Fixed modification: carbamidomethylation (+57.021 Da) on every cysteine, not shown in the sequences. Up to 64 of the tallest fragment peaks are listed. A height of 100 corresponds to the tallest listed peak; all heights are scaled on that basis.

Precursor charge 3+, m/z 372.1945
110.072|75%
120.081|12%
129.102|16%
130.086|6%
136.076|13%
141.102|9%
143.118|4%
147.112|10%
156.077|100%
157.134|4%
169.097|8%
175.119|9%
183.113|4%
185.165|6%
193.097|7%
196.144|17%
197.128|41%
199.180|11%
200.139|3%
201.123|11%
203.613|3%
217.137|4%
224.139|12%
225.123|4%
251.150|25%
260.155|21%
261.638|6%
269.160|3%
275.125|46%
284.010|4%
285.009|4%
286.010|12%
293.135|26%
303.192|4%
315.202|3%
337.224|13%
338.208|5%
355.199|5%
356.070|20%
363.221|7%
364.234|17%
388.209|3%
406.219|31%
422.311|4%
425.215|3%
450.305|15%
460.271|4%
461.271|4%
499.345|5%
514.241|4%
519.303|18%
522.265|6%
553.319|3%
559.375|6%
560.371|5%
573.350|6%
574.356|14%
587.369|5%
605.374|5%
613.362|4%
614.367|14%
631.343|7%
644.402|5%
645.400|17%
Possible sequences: unassigned

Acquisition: The digesting enzyme was trypsin. Ion dissociation was performed by HCD.